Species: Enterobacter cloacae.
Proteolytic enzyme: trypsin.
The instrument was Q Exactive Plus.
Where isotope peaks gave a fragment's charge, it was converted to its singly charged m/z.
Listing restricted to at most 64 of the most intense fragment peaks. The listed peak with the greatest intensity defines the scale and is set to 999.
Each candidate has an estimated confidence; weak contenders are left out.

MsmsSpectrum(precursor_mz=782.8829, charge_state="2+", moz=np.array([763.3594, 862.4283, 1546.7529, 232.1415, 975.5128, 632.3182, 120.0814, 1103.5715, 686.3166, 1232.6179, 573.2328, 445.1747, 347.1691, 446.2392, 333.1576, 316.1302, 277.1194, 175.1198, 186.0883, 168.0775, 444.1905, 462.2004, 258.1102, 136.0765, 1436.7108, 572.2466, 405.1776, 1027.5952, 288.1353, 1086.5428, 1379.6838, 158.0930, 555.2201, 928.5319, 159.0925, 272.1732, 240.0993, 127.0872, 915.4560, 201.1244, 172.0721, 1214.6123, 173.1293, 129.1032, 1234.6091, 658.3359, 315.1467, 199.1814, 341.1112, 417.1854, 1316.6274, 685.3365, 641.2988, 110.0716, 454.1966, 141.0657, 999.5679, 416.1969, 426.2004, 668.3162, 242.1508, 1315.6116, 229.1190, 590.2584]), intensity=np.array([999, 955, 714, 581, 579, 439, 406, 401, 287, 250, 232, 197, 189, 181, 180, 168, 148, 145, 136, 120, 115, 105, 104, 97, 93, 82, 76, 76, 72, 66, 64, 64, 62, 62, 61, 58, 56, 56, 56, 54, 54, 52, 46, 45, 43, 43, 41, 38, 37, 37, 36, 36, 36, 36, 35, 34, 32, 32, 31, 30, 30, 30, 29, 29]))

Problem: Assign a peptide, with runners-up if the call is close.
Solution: QGFEQLVMWVDGR, confident, 99%

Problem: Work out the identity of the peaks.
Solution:
175.1198 y1 +R
232.1415 y2 +G
347.1691 y3 +D
446.2392 y4 +V
632.3182 y5 +W
763.3594 y6 +M
862.4283 y7 +V
975.5128 y8 +L
1103.5715 y9 +Q
1232.6179 y10 +E
1379.6838 y11 +F
1436.7108 y12 +G
186.0883 b2 +QG
333.1576 b3 +F
462.2004 b4 +E
590.2584 b5 +Q
1086.5428 y9-NH3
1214.6123 y10-H2O
168.0775 b2-H2O
315.1467 b3-H2O
316.1302 b3-NH3
444.1905 b4-H2O
445.1747 b4-NH3
572.2466 b5-H2O
573.2328 b5-NH3
685.3365 b6-H2O
686.3166 b6-NH3
1315.6116 b11-H2O
158.0930 a2
240.0993 internal EQ-H2O
242.1508 internal QL
258.1102 internal EQ
277.1194 internal FE
405.1776 internal FEQ
120.0814 imm F
159.0925 imm W

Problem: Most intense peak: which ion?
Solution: m/z: 763.3594 | Ion: y6 | Description: the last 6 residues (MWVDGR), charge 1+

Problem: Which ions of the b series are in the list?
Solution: b2, b3, b4 and b5.